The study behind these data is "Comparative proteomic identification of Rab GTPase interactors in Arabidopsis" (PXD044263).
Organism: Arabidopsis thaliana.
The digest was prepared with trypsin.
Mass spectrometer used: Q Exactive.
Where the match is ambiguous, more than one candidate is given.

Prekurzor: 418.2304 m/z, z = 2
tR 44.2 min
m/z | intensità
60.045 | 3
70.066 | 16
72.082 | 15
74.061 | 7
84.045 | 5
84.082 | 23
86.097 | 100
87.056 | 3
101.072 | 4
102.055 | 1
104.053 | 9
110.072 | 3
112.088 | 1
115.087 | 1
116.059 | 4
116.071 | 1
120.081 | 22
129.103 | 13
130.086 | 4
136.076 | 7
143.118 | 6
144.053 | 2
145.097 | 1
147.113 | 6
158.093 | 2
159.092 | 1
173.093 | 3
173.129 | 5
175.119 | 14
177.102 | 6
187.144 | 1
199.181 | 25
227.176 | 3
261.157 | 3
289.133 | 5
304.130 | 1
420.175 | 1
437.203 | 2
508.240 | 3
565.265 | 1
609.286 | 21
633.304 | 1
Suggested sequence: LITAMMR
Assignment confidence: 95%
Modified residues: none | Chemical formula: C35H66N10O9S2 | Theoretical neutral mass: 834.4456 Da | Precursor error: +0.8 ppm | Share of listed intensity explained: 55% | Bond coverage: 4 of 6 | Neutral mass: 834.446 Da
Ions assigned: y1 (175.119); y3 (437.203); y4 (508.240); y5 (609.286); b2 (227.176); y1-NH3 (158.093); y2-NH3 (289.133); y3-NH3 (420.175); a2 (199.181); int(TA-CO) (145.097); int(TA) (173.093); imm(T) (74.061); imm(L/I) (86.097); imm(M) (104.053); imm(R-NH3) (112.088)